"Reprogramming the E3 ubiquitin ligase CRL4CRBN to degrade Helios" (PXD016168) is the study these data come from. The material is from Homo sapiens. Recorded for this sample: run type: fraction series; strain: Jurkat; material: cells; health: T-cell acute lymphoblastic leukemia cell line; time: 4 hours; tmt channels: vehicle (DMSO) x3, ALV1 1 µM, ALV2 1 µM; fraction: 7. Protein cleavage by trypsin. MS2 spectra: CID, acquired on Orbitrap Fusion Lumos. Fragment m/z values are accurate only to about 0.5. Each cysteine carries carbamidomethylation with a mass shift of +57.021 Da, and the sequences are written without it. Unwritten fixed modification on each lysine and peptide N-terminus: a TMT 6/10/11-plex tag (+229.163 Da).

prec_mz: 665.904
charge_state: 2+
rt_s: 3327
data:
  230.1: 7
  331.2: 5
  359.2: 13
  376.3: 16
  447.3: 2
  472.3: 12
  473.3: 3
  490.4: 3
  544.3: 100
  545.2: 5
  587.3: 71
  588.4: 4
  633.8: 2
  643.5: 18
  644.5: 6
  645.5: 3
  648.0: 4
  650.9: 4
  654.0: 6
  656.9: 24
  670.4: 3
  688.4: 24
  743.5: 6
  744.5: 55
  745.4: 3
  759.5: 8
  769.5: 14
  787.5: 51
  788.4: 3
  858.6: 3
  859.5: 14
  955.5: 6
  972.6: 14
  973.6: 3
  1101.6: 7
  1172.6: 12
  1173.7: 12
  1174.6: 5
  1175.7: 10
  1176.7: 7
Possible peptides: {"ELDTVPAK": "confident, 99%"}
Modified residues: only the fixed ones
Elemental formula: C54[13C]8H105N11[15N]2O18
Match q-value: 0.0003
Organism: Homo sapiens
Precursor neutral mass: 1329.793 Da
Marked peaks:
mz,ion
331.2,a1
359.2,b1
376.3,y1
447.3,y2
472.3,b2
473.3,b2 iso1
544.3,y3
545.2,y3 iso1
587.3,b3
588.4,b3 iso1
643.5,y4
644.5,y4 iso1
656.9,parent-H2O++
670.4,b4-H2O
688.4,b4
744.5,y5
745.4,y5 iso1
759.5,a5
769.5,b5-H2O
787.5,b5
788.4,b5 iso1
859.5,y6
972.6,y7
973.6,y7 iso1